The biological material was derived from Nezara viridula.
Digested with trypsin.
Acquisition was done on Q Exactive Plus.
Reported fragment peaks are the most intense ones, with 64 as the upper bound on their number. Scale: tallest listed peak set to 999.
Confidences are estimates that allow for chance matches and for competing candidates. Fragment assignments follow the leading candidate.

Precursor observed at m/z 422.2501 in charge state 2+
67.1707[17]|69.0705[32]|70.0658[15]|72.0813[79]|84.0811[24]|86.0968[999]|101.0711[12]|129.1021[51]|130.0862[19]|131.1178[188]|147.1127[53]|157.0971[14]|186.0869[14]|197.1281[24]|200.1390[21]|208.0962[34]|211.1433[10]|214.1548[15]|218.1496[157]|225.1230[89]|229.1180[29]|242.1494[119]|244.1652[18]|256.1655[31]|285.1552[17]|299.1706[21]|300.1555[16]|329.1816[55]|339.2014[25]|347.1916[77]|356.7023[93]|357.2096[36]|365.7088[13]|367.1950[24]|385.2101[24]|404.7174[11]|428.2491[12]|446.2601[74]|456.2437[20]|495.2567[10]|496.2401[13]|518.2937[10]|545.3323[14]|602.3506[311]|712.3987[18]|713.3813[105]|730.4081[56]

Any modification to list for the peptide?
No modifications to list.

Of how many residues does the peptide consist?
Peptide length = 8 residues.

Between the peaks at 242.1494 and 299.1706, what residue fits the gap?
The gap is 57.0212, which matches glycine (G), residue mass 57.0215.

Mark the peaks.
* 147.1127 = y1
* 218.1496 = y2
* 347.1916 = y3
* 446.2601 = y4
* 545.3323 = y5
* 602.3506 = y6
* 730.4081 = y7
* 365.7088 = y7^2
* 242.1494 = b2
* 299.1706 = b3
* 129.1021 = y1-H2O
* 130.0862 = y1-NH3
* 200.1390 = y2-H2O
* 329.1816 = y3-H2O
* 428.2491 = y4-H2O
* 712.3987 = y7-H2O
* 713.3813 = y7-NH3
* 356.7023 = y7-H2O^2
* 225.1230 = b2-NH3
* 214.1548 = a2
* 157.0971 = int GV
* 186.0869 = int QG
* 229.1180 = int VE
* 256.1655 = int GVV
* 285.1552 = int QGV
* 300.1555 = int VEA
* 385.2101 = int GVVE
* 72.0813 = imm(V)
* 84.0811 = imm(K-NH3)
* 86.0968 = imm(L/I)
* 101.0711 = imm(Q)

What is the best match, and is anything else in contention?
#1 IQGVVEAK [very high]

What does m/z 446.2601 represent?
m/z 446.2601 is assigned as y4, that is, the last 4 residues (VEAK), charge 1+.

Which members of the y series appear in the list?
y1, y2, y3, y4, y5, y6 and y7.

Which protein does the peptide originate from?
Moesin/ezrin/radixin homolog 1 (NEZAVI_LOCUS10805, A0A9P0HGV9), residues 426 to 433.